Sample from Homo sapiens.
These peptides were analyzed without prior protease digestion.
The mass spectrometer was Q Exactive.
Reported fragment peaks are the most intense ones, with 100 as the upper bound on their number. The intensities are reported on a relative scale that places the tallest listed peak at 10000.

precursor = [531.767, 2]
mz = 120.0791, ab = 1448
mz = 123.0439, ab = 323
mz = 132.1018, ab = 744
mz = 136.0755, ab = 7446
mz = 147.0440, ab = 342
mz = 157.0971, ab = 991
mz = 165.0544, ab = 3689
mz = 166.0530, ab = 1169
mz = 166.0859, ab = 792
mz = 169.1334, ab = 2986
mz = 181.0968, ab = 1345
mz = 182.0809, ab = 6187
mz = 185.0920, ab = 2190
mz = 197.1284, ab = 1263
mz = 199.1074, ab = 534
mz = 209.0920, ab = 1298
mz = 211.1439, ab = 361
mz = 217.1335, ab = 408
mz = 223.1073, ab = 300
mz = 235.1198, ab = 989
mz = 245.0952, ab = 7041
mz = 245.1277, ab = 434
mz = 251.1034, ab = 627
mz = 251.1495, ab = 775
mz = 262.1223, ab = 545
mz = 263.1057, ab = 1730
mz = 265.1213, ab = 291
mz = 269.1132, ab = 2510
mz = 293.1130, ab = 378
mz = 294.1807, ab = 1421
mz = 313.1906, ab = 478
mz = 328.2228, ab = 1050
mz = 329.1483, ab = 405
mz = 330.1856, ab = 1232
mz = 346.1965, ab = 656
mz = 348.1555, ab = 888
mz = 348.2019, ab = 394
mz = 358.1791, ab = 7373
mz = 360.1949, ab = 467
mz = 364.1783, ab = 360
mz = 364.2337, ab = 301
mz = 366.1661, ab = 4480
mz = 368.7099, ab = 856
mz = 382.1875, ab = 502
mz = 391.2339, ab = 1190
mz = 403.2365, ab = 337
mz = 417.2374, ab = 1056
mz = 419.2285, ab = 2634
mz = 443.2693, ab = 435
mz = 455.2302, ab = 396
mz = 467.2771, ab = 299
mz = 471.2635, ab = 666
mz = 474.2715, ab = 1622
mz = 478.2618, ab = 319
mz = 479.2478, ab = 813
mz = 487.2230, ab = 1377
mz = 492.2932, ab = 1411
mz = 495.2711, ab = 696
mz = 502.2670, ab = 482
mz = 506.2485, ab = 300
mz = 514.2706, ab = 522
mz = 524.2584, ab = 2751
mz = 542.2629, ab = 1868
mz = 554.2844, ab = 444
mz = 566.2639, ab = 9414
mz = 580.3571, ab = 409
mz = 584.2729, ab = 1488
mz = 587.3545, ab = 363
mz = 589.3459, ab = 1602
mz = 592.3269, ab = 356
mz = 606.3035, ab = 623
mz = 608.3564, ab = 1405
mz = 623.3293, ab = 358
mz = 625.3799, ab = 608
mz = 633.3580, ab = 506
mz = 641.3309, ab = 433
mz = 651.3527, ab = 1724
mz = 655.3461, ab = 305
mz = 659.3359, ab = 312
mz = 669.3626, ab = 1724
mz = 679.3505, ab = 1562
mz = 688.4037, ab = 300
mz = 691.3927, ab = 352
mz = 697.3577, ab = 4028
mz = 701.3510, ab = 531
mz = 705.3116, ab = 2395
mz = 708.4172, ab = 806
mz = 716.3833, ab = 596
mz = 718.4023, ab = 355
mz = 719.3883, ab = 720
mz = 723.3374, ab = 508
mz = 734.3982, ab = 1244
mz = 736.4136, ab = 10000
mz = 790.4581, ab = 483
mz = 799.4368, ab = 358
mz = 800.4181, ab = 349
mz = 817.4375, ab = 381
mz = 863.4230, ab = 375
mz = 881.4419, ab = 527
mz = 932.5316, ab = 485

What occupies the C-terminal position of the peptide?
Residue: tyrosine (Y).

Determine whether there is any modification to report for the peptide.
Yes. Modification entry: oxidation on M5.

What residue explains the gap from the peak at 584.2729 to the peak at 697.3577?
The separation is 113.0848, consistent with leucine or isoleucine (L/I) at residue mass 113.0841.

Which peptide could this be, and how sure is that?
EPLPM(ox)LPSY
Probability: 99%

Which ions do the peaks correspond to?
182.0809  y1
269.1132  y2
366.1661  y3
479.2478  y4
723.3374  y6
584.2729  b5
697.3577  b6
881.4419  b8
251.1034  y2-H2O
348.1555  y3-H2O
659.3359  y6-CH4SO
209.0920  b2-H2O
419.2285  b4-H2O
566.2639  b5-H2O
633.3580  b6-CH4SO
679.3505  b6-H2O
199.1074  a2
669.3626  a6
358.1791  internal LPM(ox)
455.2302  internal PLPM(ox)
471.2635  internal LPM(ox)L
542.2629  internal PM(ox)LPS
136.0755  imm. Y

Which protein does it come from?
DNA topoisomerase 2-alpha (TOP2A, P11388), residues 884 to 892.

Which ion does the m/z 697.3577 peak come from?
m/z 697.3577, ion b6, the first 6 residues (EPLPML), charge 1+.

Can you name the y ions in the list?
y1, y2, y3, y4 and y6.

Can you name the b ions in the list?
b5, b6 and b8.